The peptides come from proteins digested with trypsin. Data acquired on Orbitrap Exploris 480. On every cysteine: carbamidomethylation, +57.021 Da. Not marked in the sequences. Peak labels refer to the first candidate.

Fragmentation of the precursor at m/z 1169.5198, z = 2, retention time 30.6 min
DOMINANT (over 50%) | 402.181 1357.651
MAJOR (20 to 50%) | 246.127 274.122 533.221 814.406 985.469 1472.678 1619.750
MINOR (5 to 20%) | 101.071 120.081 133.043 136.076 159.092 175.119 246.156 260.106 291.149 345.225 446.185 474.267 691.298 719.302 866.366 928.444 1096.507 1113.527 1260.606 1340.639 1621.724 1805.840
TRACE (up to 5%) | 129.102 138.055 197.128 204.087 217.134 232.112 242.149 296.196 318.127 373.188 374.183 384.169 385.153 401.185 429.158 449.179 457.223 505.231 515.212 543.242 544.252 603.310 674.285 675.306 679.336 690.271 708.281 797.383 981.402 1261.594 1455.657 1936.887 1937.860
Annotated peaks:
1357.651 y12
402.181 b3
814.406 y7
246.127 a2
985.469 y9
274.122 b2
1472.678 y13
1619.750 y14
533.221 b4
1113.527 y10
101.071 Imm-Q
175.119 y1
719.302 b5
133.043 a1
1805.840 y15
928.444 y8
159.092 Imm-W
474.267 y4
866.366 b6
1096.507 y10-NH3
446.185 int. QMW
246.156 y2
260.106 int. QM
345.225 y3
1260.606 y11
120.081 Imm-F
318.127 int. MW
1936.887 y16
679.336 y12^2+
373.188 int. IQM
385.153 b3-NH3
449.179 int. WFD
384.169 b3-H2O
242.149 int. IQ
374.183 a3
603.310 y5
1455.657 y13-NH3
797.383 y7-NH3
981.402 b7
544.252 int. PFQGN
232.112 int. QM-CO
515.212 b4-H2O
Candidate: CIQMWFDPFQGNPNEEVAR
Posterior probability: 99%
Mods: only the fixed ones | Molecular formula: C103H148N28O31S2 | Matched intensity: 87% | Bond coverage: 16 of 18 | Order not shown by the fragments: C1-I2, P13-N14